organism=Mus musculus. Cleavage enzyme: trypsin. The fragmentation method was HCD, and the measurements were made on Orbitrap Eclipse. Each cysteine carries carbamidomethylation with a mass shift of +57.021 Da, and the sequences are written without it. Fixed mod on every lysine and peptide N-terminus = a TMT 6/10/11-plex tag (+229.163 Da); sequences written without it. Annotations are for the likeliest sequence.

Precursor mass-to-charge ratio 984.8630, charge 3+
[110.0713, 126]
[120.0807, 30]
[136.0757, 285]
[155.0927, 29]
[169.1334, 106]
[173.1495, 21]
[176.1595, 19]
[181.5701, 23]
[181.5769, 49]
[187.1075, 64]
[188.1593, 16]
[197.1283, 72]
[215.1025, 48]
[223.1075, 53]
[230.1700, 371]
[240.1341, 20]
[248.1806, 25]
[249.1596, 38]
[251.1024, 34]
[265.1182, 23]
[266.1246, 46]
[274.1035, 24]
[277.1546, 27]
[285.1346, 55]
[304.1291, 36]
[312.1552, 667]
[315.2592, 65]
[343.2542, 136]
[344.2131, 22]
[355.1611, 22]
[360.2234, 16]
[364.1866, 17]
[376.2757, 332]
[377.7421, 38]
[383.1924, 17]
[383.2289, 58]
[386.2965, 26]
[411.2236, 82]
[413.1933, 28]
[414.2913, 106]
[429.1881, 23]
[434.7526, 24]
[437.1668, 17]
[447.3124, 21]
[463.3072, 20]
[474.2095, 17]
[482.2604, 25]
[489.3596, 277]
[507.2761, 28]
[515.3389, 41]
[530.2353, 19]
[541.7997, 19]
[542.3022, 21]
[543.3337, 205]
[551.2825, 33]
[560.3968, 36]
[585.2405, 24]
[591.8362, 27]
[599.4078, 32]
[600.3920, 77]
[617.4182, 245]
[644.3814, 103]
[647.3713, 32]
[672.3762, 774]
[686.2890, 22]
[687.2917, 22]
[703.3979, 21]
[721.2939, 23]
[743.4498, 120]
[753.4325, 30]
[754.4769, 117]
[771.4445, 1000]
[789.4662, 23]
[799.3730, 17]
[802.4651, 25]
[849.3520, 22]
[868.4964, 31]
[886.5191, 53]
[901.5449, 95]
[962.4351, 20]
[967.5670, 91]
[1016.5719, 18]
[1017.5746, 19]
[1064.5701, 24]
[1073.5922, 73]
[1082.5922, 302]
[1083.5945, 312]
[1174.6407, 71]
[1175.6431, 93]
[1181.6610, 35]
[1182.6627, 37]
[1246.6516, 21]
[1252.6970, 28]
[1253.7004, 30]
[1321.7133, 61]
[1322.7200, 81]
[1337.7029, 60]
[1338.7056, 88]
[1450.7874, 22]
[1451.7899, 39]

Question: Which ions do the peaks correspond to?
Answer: y1 +K 376.2757; y2 +L 489.3596; y3 +Q 617.4182; y4 +H 754.4769; y4(2+) 377.7421; y5 +F 901.5449; y6 +D 1016.5719; y7 +G 1073.5922; y8 +T 1174.6407; y9 +Y 1337.7029; y10 +L 1450.7874; b1 +L 343.2542; b2 +A 414.2913; b3 +E 543.3337; b4 +E 672.3762; b5 +V 771.4445; b6 +P 868.4964; b7 +V 967.5670; b8 +D 1082.5922; b9 +V 1181.6610; b10 +A 1252.6970; y3-H2O 599.4078; y3-NH3 600.3920; b5-H2O 753.4325; b11-H2O 1321.7133; a1 315.2592; a2 386.2965; a3 515.3389; a4 644.3814; a5 743.4498; int(VP-CO) 169.1334; int(VD-CO) 187.1075; int(VP) 197.1283; int(VD) 215.1025; int(SY-CO) 223.1075; int(YL-CO) 249.1596; int(SY) 251.1024; int(YT) 265.1182; int(HQ) 266.1246; int(TGD) 274.1035; int(YL) 277.1546; int(FH) 285.1346; int(PVD) 312.1552; int(SYL) 364.1866; int(VPVD) 411.2236; int(FHQ) 413.1933; int(YTGD) 437.1668; int(PVDVA) 482.2604; imm(H) 110.0713; imm(F) 120.0807; imm(Y) 136.0757; whole tag 230.1700; y6+i 1017.5746; b8+i 1083.5945; y8+i 1175.6431; b9+i 1182.6627; b10+i 1253.7004; b11-H2O+i 1322.7200; y9+i 1338.7056

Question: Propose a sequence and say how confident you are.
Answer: LAEEVPVDVASYLYTGDFHQLK - near certain